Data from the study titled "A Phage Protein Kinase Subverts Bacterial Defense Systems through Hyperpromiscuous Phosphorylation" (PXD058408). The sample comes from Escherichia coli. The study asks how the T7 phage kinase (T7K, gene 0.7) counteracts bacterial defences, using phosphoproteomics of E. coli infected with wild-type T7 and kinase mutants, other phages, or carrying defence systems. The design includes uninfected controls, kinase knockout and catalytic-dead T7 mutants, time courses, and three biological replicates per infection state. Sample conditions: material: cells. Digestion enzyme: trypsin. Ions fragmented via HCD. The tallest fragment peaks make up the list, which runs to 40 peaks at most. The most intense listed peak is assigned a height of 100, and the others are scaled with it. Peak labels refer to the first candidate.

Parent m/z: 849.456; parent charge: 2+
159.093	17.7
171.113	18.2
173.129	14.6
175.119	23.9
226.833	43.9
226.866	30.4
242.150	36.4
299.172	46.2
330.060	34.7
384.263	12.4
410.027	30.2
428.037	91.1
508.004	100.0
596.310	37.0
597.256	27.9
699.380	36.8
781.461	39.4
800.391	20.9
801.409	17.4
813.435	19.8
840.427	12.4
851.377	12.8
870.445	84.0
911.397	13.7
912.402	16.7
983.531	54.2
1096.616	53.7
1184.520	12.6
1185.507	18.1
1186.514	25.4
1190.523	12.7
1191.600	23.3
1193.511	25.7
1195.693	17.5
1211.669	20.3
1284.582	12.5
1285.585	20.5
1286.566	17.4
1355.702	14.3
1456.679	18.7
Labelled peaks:
m/z 175.119: y1 +R
m/z 699.380: y6
m/z 870.445: y8 +GN
m/z 983.531: y9 +L
m/z 1096.616: y10 +L
m/z 1195.693: y11 +V
m/z 1355.702: y12 +C[Carbamidomethyl]
m/z 171.113: b2 +GI
m/z 242.150: b3 +A
Candidate sequences:
- GIATC[Carbamidomethyl]VLLGNPAEINR	99%
Modified residues: carbamidomethylation on C5
Molecular formula: C72H124N22O23S
Calculated mass: 1696.8930 Da
Cleavages seen: 9 of 15
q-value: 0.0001
Organism: Escherichia coli
Observed mass: 1696.897 Da
Order not fixed by the main ion series: G1-I2, G9-N10, P11-N15